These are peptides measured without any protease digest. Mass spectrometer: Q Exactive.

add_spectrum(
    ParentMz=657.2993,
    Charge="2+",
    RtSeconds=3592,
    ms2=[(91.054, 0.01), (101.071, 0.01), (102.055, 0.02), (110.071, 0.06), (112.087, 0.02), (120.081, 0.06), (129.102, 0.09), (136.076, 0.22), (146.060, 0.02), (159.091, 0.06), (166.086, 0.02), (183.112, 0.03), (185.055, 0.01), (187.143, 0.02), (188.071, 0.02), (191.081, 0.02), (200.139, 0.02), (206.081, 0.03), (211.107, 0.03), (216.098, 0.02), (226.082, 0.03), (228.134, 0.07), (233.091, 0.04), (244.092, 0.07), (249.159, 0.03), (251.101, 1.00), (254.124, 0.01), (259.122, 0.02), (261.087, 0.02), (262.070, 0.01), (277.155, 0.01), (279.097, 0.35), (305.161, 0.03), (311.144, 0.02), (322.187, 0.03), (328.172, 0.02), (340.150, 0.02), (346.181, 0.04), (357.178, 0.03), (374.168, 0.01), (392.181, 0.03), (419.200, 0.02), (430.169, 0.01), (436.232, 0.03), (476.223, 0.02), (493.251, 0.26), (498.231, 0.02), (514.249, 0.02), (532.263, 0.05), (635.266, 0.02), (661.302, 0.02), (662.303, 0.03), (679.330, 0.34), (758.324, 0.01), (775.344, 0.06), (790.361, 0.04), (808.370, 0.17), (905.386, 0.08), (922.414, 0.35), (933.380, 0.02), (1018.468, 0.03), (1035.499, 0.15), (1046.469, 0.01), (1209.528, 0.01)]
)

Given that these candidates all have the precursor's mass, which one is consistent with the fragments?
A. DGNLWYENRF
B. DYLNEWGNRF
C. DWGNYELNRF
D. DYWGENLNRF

Final answer: B, DYLNEWGNRF. Matches among the b and y ions: 4 for A, 11 for B, 3 for C and 5 for D.

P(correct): 0.99
Peaks accounted for:
m/z 102.055: imm(E)
m/z 112.087: imm(R-NH3)
m/z 120.081: imm(F)
m/z 136.076: imm(Y)
m/z 159.091: imm(W)
m/z 166.086: y_1
m/z 200.139: internal LN-CO
m/z 216.098: internal NE-CO
m/z 226.082: internal NE-H2O
m/z 228.134: internal LN
m/z 244.092: internal NE
m/z 249.159: internal YL-CO
m/z 251.101: a_2
m/z 261.087: b_2-H2O
m/z 277.155: internal YL
m/z 279.097: b_2
m/z 305.161: y_2-NH3
m/z 322.187: y_2
m/z 328.172: internal GNR
m/z 357.178: internal LNE
m/z 374.168: b_3-H2O
m/z 392.181: b_3
m/z 419.200: y_3-NH3
m/z 430.169: internal NEW
m/z 436.232: y_3
m/z 476.223: y_4-NH3
m/z 493.251: y_4
m/z 514.249: internal WGNR
m/z 635.266: b_5
m/z 662.303: y_5-NH3
m/z 679.330: y_5
m/z 790.361: y_6-H2O
m/z 808.370: y_6
m/z 905.386: y_7-NH3
m/z 922.414: y_7
m/z 1018.468: y_8-NH3
m/z 1035.499: y_8